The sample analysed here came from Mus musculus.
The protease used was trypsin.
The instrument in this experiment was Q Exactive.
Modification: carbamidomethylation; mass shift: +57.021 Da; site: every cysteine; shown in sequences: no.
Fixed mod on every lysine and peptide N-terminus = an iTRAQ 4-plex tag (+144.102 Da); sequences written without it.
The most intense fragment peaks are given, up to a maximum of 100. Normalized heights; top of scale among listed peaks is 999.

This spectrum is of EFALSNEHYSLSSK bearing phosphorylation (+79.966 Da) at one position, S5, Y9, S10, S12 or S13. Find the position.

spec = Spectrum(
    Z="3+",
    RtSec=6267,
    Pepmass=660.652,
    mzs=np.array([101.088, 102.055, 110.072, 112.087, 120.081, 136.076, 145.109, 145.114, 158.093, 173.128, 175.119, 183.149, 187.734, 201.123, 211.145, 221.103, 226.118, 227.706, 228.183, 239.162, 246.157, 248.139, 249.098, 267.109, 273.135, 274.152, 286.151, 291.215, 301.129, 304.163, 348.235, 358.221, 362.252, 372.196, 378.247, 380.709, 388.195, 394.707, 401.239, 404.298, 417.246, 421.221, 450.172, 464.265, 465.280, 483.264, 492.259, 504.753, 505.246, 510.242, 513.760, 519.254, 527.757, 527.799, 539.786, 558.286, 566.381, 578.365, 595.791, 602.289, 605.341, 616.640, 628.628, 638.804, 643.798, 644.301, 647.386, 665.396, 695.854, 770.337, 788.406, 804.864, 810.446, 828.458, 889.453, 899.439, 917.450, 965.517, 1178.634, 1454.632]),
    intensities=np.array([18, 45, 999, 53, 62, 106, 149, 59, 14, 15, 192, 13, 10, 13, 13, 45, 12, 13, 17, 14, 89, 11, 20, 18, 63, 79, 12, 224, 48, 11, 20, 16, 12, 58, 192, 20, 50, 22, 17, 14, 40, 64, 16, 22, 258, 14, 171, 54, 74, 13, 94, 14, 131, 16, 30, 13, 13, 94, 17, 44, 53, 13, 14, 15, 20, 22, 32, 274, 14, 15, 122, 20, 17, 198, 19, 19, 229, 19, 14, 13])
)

ion(s): y7++ at 483.264, y6+ at 828.458 and y7+ at 965.517 | fits: S5 | does not fit: Y9. Supporting ion data: y5+ at 665.396, y6+ at 828.458 and y7+ at 965.517. Fit: S5, not S10. For y3+ at 465.280, y5+ at 665.396 and y6+ at 828.458, S5 gives a match and placement on S12 gives none. It is on S5, making the peptide EFALS(ph)NEHYSLSSK.

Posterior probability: 0.99
Annotated peaks: 291.215 [y1+ +K]; 378.247 [y2+ +S]; 465.280 [y3+ +S]; 578.365 [y4+ +L]; 665.396 [y5+ +S]; 828.458 [y6+ +Y]; 965.517 [y7+ +H]; 483.264 [y7++]; 274.152 [b1+ +E]; 421.221 [b2+ +F]; 492.259 [b3+ +A]; 605.341 [b4+ +L]; 647.386 [y5-H2O+]; 810.446 [y6-H2O+]; 695.854 [y11-H3PO4++]; 788.406 [b6-H3PO4+]; 917.450 [b7-H3PO4+]; 527.757 [b8-H3PO4++]; 246.157 [a1+]; 464.265 [a3+]; 173.128 [int SL-CO]; 201.123 [int SL]; 249.098 [int EH-H2O]; 267.109 [int EH]; 273.135 [int HY-CO]; 301.129 [int HY]; 102.055 [immonium E]; 110.072 [immonium H]; 120.081 [immonium F]; 136.076 [immonium Y]; 145.109 [intact tag]